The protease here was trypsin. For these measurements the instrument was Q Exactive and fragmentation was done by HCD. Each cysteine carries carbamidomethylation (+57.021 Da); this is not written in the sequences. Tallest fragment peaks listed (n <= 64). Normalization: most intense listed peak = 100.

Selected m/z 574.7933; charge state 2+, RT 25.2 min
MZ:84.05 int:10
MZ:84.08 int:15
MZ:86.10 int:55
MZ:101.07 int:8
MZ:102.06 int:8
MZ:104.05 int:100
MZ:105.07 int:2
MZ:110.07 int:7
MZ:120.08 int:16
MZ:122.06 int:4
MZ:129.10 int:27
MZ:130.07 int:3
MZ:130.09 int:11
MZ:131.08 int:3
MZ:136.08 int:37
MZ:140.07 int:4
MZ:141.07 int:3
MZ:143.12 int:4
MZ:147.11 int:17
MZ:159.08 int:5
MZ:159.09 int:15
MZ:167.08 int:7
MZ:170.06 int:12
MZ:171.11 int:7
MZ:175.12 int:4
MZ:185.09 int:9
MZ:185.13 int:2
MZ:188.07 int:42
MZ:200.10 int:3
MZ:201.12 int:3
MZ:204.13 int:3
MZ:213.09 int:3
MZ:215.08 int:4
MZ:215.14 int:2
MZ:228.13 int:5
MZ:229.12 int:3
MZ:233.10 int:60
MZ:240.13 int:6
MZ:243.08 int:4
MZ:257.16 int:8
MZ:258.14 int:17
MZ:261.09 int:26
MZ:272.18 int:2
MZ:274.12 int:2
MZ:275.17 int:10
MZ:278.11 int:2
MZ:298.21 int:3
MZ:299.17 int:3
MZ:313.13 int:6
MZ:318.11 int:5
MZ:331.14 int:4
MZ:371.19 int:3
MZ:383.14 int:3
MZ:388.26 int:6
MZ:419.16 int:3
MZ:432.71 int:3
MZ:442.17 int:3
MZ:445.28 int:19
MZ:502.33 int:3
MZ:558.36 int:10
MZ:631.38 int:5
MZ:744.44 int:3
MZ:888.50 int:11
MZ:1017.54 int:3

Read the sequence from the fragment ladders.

With a charge of 2+, the precursor at m/z 574.7933 amounts to 1147.572 Da as a neutral molecule.

In the y series, reading runs from the C-terminus and begins at water plus a proton (19.018):
y1 147.11: +128.09 = K
y2 275.17: +128.06 = Q
y3 388.26: +113.09 = L/I
y4 445.28: +57.02 = G
y5 558.36: +113.08 = L/I
y6 744.44: +186.08 = W
y8 888.50: +144.06 = perhaps G + S (order unknown)
y9 1017.54: +129.04 = E
Last y -> MH+ (whole peptide): 131.04 = M

b series, reading in from the N-terminus, initial value a proton (1.007):
b2 261.09: +260.08 = perhaps E + M (order unknown)
b3 318.11: +57.02 = G

From b 318.11, y 744.44 and the neutral mass: 87.04 = S

matched_peptide = MEGSWLGLQK; calculated_mass = 1147.570 Da. Telling L from I takes more than these masses.

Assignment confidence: secure
Fragment annotation: 84.05 Imm-E-18; 84.08 Imm-K-17; 86.10 Imm-L/I; 101.07 Imm-Q; 102.06 Imm-E; 104.05 Imm-M; 129.10 y1-18; 130.09 y1-17; 143.12 int LG-28; 147.11 y1; 159.09 Imm-W; 171.11 int LG; 233.10 a2; 243.08 b2-18; 257.16 y2-18; 258.14 y2-17; 261.09 b2; 274.12 int SW; 275.17 y2; 299.17 int GLQ; 313.13 int GSW-18; 318.11 b3; 331.14 int GSW; 388.26 y3; 445.28 y4; 558.36 y5; 744.44 y6; 888.50 y8; 1017.54 y9